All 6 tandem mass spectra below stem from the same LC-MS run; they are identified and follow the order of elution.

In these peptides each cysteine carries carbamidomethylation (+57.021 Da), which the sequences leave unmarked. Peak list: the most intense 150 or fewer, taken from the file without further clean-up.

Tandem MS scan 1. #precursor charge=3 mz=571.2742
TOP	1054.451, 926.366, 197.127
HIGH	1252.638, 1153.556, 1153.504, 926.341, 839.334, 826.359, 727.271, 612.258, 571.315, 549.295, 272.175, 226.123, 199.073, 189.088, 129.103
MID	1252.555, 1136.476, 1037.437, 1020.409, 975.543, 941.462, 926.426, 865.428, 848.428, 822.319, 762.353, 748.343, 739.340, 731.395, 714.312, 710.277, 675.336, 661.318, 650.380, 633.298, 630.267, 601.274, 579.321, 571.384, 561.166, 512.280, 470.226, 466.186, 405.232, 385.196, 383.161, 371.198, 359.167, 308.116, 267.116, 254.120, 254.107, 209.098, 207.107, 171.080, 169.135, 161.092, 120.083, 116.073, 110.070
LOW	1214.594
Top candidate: TSSSPVVKSFNRNEC [very likely]
Mods: only the fixed ones
Monoisotopic mass: 1710.7995 Da
Precursor error: +0.7 ppm
Fragment assignments: 926.366 (y7), 1054.451 (y8), 1153.556 (y9), 839.334 (y6), 189.088 (b2), 120.083 (Imm-F), 161.092 (a2), 762.353 (y13++), 675.336 (y11++), 822.319 (y6-NH3), 1037.437 (y8-NH3)

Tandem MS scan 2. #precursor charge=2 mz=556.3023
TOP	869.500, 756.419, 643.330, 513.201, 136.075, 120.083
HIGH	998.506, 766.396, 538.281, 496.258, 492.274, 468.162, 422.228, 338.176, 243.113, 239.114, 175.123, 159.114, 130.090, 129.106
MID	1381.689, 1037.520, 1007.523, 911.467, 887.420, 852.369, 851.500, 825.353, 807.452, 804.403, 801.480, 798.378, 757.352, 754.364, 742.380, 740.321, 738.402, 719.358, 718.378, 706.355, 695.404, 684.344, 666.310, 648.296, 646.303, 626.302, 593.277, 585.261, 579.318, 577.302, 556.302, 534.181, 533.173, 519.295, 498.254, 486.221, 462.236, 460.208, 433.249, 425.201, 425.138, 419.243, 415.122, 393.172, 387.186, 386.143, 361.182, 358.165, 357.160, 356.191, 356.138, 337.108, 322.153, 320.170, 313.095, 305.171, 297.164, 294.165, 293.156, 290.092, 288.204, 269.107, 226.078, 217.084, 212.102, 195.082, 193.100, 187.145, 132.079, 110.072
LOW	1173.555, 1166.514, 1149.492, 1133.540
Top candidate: NQLISHMLR [near certain]
Mods: none
Monoisotopic mass: 1110.5968 Da
Precursor error: -6.1 ppm
Fragment assignments: 756.419 (y6), 643.330 (y5), 869.500 (y7), 243.113 (b2), 338.176 (b3-H2O), 110.072 (Imm-H), 226.078 (b2-NH3), 556.302 (prec++), 851.500 (y7-H2O), 419.243 (y3), 356.138 (SHM internal), 288.204 (y2), 356.191 (b3), 626.302 (y5-NH3), 738.402 (y6-H2O)

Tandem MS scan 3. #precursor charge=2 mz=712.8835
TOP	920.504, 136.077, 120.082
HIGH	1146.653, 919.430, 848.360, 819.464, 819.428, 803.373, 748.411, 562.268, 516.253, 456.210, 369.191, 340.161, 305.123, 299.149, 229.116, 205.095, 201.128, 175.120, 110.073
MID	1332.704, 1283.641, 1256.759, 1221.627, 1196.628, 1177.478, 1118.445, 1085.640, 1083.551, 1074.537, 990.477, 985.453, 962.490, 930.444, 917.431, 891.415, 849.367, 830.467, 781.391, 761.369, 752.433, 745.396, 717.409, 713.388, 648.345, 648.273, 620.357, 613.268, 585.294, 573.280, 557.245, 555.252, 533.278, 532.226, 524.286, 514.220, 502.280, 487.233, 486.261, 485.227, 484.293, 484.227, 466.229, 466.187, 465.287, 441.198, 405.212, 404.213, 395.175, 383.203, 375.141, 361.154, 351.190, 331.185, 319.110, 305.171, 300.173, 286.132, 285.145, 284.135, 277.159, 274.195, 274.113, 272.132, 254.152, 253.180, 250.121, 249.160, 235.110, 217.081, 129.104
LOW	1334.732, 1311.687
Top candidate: LDLYTAQQAFVR [near certain]
Mods: none
Monoisotopic mass: 1423.7460 Da
Precursor error: +4.5 ppm
Fragment assignments: 136.077 (Imm-Y), 120.082 (Imm-F), 920.504 (y8), 819.464 (y7), 175.120 (y1), 748.411 (y6), 229.116 (b2), 201.128 (a2), 1083.551 (y9), 1196.628 (y10), 533.278 (y9-H2O++), 620.357 (y5), 1311.687 (y11)

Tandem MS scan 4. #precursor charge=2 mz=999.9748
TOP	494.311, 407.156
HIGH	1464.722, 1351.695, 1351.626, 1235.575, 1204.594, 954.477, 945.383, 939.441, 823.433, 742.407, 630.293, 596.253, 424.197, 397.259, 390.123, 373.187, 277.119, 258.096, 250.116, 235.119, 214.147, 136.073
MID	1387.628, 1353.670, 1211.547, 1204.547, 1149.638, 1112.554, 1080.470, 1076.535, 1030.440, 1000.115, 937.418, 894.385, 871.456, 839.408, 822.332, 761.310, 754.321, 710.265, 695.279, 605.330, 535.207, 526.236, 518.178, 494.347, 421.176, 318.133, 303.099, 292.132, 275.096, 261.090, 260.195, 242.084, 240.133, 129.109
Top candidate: NYEQLFSYMNSQPHLK [near certain]
Mods: none
Monoisotopic mass: 1997.9305 Da
Precursor error: +2.3 ppm
Fragment assignments: 494.311 (y4), 407.156 (b3), 1204.594 (y10), 250.116 (a2), 136.073 (Imm-Y), 1351.626 (y11), 1464.722 (y12), 823.433 (y7), 630.293 (b5-H2O), 390.123 (b3-NH3), 397.259 (y3), 954.477 (y8), 605.330 (y5-NH3), 261.090 (b2-NH3), 260.195 (y2), 518.178 (b4-NH3), 535.207 (b4)

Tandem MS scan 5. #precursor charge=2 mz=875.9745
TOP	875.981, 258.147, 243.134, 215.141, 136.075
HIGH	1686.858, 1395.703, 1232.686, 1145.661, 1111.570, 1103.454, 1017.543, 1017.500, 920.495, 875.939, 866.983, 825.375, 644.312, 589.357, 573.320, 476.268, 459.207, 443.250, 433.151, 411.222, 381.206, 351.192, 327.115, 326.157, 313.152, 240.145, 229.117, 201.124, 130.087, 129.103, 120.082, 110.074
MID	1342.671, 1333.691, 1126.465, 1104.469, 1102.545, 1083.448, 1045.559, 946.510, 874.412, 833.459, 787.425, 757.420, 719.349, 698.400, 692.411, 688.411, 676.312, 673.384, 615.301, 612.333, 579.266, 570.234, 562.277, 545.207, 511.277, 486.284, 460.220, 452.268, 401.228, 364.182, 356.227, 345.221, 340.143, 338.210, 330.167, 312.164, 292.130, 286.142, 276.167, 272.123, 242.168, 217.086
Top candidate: ELLYSKAEEVLSLEK [near certain]
Mods: none
Monoisotopic mass: 1749.9400 Da
Precursor error: -3.2 ppm
Fragment assignments: 875.981 (prec++), 243.134 (b2), 215.141 (a2), 136.075 (Imm-Y), 258.147 (y2-H2O), 129.103 (y1-H2O), 130.087 (y1-NH3), 1017.543 (y9), 589.357 (y5), 1232.686 (y11), 476.268 (y4), 866.983 (prec-H2O++), 1145.661 (y10), 443.250 (LSLE internal), 573.320 (y10++), 688.411 (y6), 787.425 (b7-H2O), 330.167 (SLE internal), 946.510 (y8), 338.210 (b3-H2O)

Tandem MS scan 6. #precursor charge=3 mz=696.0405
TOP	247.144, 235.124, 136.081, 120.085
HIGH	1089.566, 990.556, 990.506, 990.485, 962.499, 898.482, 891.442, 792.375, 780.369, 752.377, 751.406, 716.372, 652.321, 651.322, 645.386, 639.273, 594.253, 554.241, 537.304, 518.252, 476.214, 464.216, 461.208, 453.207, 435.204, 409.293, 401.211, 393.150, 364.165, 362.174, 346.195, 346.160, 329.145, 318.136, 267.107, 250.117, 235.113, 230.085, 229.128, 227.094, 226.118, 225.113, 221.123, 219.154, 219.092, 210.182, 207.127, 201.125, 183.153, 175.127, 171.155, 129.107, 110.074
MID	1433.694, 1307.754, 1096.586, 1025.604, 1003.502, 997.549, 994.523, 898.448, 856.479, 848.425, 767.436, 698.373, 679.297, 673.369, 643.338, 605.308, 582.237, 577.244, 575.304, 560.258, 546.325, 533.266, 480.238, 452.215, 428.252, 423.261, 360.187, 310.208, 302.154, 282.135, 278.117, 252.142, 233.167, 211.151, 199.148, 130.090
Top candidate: VVM(ox)APHEPLVVFVDNYIK [near certain]
Mods: oxidation on M3
Monoisotopic mass: 2085.0969 Da
Precursor error: +1.3 ppm
Fragment assignments: 1089.566 (b10), 990.506 (b9), 110.074 (Imm-H), 780.369 (b7), 898.482 (y7), 652.321 (y5), 751.406 (y6), 716.372 (b7-CH4SO), 537.304 (y4), 752.377 (a7), 651.322 (b6), 199.148 (b2), 423.261 (y3), 997.549 (y8), 1096.586 (y9)

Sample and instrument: The sample under study is from Mus musculus. The study seeks interaction partners of the testis serine protease PRSS37. GFP immunoprecipitations from testis lysates of PRSS37-EGFP knock-in heterozygous mice (three) were compared with those from pAcr-EGFP transgenic mice (three), which served as negative controls for nonspecific binding to anti-GFP beads. Recorded for this sample: material: testis; genotype: pAcr-EGFP transgenic; extract: anti-GFP immunoprecipitation. The enzyme used for digestion was trypsin. The measurements were made on TripleTOF 5600.